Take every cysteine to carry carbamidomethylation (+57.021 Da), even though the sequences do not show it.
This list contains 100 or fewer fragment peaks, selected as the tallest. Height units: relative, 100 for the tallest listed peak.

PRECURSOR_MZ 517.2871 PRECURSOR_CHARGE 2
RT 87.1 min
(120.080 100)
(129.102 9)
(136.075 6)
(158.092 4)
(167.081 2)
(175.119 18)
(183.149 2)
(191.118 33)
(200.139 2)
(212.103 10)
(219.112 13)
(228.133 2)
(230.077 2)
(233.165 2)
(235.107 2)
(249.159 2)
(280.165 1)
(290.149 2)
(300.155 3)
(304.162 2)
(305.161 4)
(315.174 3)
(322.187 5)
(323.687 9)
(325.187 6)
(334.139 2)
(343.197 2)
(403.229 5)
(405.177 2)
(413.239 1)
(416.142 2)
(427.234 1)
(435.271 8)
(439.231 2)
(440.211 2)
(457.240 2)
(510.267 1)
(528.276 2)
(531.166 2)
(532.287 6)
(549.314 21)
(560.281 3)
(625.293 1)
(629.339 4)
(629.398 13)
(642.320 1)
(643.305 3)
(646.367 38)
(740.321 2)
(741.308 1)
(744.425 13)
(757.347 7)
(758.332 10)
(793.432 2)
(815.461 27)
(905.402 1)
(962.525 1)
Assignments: imm. F at 120.080; y1-NH3 at 158.092; y1 at 175.119; a2 at 191.118; b2 at 219.112; b3 at 290.149; internal ADL at 300.155; y2 at 304.162; internal FAD at 334.139; y3 at 403.229; b4 at 405.177; internal ADLL at 413.239; y5 at 629.398; y6 at 744.425; y7 at 815.461; y8 at 962.525
Assignment: AFADLLVER
Confidence: almost certain
Modifications: none; Calculated monoisotopic mass: 1032.5604 Da; Error: -0.7 ppm; Backbone bonds with an ion: 7 of 8; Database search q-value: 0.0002; Neutral mass: 1032.560 Da; Order not fixed by the main ion series: none
Further peaks fit a co-eluting peptide: KVNNADDFPNLFR (3+, m/z 517.26): y2 at 322.187; y3 at 435.271; y4 at 549.314; b6 at 642.320; y5 at 646.367; b7 at 757.347; y6 at 793.432

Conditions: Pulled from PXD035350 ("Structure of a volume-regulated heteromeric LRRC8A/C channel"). The study's record names Homo sapiens and Mus musculus. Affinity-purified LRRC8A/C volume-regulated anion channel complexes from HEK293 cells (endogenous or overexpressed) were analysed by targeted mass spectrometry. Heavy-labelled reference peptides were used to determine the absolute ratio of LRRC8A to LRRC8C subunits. Peptides were generated by digestion with trypsin. Tandem mass spectra were obtained on Orbitrap Exploris 480.